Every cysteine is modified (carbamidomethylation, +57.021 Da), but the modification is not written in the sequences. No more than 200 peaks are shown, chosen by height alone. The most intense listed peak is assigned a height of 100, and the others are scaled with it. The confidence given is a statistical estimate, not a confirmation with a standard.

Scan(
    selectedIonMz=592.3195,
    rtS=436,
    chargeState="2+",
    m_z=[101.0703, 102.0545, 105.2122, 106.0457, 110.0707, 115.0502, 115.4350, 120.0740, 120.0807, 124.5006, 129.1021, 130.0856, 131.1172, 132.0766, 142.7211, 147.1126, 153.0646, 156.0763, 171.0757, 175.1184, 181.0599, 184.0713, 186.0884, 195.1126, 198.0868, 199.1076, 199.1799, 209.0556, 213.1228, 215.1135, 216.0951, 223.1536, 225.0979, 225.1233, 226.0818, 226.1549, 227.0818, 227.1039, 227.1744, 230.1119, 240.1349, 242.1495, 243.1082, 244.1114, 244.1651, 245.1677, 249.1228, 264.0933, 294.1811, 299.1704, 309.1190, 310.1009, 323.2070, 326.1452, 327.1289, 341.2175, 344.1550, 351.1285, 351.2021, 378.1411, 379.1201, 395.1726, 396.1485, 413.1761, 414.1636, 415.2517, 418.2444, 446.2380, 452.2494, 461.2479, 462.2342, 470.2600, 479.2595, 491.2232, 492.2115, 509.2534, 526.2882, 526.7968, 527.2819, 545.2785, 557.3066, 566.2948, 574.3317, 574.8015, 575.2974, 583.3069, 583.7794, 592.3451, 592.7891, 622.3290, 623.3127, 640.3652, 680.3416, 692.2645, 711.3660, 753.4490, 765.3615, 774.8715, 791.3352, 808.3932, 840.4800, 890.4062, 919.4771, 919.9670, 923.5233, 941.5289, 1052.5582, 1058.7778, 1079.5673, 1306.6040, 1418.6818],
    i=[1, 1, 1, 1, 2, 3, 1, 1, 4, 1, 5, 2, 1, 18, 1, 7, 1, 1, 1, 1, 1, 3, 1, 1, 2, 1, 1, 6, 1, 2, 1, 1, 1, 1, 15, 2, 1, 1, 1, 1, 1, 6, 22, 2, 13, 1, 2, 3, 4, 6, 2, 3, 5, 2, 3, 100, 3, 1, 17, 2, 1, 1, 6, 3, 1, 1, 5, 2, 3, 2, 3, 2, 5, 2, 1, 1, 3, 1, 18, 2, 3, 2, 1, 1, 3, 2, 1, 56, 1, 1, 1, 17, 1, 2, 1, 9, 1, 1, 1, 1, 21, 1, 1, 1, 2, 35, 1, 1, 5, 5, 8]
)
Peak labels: [(101.0703, "immonium Q"), (102.0545, "immonium E"), (129.1021, "y1-18"), (130.0856, "y1-17"), (147.1126, "y1"), (195.1126, "int(PP)"), (199.1076, "int(EP-28)"), (199.1799, "int(LL-28)"), (215.1135, "a2"), (225.0979, "b2-18"), (226.0818, "b2-17"), (226.1549, "y2-18"), (227.1039, "int(EP)"), (227.1744, "int(LL)"), (230.1119, "int(QT)"), (243.1082, "b2"), (244.1114, "b2 13C"), (244.1651, "y2"), (245.1677, "y2 13C"), (323.2070, "y3-18"), (326.1452, "b3-18"), (327.1289, "b3-17"), (341.2175, "y3"), (344.1550, "b3"), (413.1761, "b4-18"), (414.1636, "b4-17"), (415.2517, "int(TSLL)"), (452.2494, "y4-18"), (470.2600, "y4"), (526.2882, "y10-18^2+"), (527.2819, "y5"), (583.3069, "p-18^2+"), (640.3652, "y6"), (753.4490, "y7"), (840.4800, "y8"), (923.5233, "y9-18"), (941.5289, "y9"), (1052.5582, "y10-17")]
ID: NQTSLLGEPPK, probability 99%
Mods: none
Elemental formula: C51H86N14O18
Error: -0.0 ppm
Intensity explained: 58%
Bonds covered: 9 of 10
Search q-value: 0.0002
Order taken from the database: N1-Q2

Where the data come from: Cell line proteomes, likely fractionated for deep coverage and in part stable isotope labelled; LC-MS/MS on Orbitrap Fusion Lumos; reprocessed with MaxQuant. Protein digestion was performed with trypsin. The instrument in this experiment was Orbitrap Fusion Lumos.